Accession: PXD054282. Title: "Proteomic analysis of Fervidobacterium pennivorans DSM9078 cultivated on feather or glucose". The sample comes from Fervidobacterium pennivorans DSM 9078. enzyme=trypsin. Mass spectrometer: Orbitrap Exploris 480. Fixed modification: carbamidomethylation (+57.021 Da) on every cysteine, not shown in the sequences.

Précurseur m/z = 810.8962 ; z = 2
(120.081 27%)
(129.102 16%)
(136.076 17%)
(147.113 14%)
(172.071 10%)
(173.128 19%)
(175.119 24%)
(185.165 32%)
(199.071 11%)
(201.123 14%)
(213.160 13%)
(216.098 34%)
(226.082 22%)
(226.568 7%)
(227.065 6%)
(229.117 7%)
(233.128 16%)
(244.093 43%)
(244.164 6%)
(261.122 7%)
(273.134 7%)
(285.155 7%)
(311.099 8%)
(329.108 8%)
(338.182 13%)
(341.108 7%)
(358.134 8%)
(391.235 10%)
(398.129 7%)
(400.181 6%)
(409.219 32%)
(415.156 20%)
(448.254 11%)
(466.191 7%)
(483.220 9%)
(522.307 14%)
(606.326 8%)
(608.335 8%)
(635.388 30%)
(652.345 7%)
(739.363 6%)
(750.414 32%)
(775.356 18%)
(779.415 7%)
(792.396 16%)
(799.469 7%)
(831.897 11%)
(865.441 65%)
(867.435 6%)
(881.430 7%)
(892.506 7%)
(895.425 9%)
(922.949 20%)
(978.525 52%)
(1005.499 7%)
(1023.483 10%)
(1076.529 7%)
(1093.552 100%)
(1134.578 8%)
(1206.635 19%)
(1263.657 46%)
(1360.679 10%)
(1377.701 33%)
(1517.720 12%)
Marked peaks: 175.119 (y1), 338.182 (y2), 409.219 (y3), 522.307 (y4), 635.388 (y5), 750.414 (y6), 865.441 (y7), 978.525 (y8), 1093.552 (y9), 1206.635 (y10), 1263.657 (y11), 1377.701 (y12), 244.093 (b2), 358.134 (b3), 415.156 (b4), 1076.529 (y9-NH3), 1360.679 (y12-NH3), 226.082 (b2-H2O), 227.065 (b2-NH3), 341.108 (b3-NH3), 398.129 (b4-NH3), 216.098 (a2), 172.071 (internal-NG), 201.123 (internal-LD-CO), 229.117 (internal-LD), 285.155 (internal-NGL), 400.181 (internal-NGLD), 136.076 (immonium Y)
Putative peptide: NENGLDIDDLIAYR
Certainty: 0.99
Runners-up: n/a
Modified residues: none | Molecular formula: C69H109N19O26 | Mass error: -0.8 ppm | Explained intensity: 63% | Bond coverage: 12 of 13 | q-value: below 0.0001 | Protein: Glutamate dehydrogenase (Ferpe_1357, H9UD41) | Position in protein: 258-271 | Protein's organism: Fervidobacterium pennivorans | Neutral mass: 1619.778 Da | Cleavage: one end was not made by the enzyme | Residues the ladder does not order: N1-E2